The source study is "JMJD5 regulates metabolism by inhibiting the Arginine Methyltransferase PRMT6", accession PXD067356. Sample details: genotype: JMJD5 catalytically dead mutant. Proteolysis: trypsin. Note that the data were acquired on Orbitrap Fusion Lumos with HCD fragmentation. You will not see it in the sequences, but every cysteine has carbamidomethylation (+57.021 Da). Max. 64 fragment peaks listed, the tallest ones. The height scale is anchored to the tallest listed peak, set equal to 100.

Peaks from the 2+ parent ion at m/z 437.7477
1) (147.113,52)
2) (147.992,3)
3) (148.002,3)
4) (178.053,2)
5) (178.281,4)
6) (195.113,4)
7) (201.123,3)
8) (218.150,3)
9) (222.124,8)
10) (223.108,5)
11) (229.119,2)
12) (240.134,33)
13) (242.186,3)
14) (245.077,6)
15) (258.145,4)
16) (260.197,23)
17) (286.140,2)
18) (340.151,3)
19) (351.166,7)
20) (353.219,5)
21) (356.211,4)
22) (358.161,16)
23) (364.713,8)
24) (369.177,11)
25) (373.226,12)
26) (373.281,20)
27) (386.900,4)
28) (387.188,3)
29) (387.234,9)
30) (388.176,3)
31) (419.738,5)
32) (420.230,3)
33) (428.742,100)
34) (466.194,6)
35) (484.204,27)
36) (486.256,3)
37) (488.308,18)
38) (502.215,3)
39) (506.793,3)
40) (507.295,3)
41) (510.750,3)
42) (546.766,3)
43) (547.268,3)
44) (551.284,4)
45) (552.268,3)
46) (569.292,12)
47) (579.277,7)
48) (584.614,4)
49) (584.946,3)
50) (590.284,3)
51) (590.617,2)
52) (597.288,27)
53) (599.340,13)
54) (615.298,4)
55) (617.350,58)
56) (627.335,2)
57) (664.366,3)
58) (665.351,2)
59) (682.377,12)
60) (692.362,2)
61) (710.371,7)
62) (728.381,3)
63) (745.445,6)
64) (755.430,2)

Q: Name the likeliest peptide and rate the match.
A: {"EKEDLLK": "99%"}

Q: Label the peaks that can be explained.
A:
| m/z | ion |
|---|---|
| 147.11 | y1 |
| 201.12 | int. DL-CO |
| 229.12 | int. DL |
| 240.13 | b2-H2O |
| 242.19 | y2-H2O |
| 245.08 | int. ED |
| 258.15 | b2 |
| 260.20 | y2 |
| 340.15 | int. EDL-H2O |
| 358.16 | int. EDL |
| 364.71 | y6-NH3^2 |
| 369.18 | b3-H2O |
| 373.23 | y6^2 |
| 373.28 | y3 |
| 387.19 | b3 |
| 428.74 | precursor-H2O^2 |
| 484.20 | b4-H2O |
| 486.26 | int. KEDL |
| 488.31 | y4 |
| 502.22 | b4 |
| 597.29 | b5-H2O |
| 599.34 | y5-H2O |
| 615.30 | b5 |
| 617.35 | y5 |
| 710.37 | b6-H2O |
| 728.38 | b6 |
| 745.45 | y6 |

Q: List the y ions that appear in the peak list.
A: y1, y2, y3, y4, y5 and y6.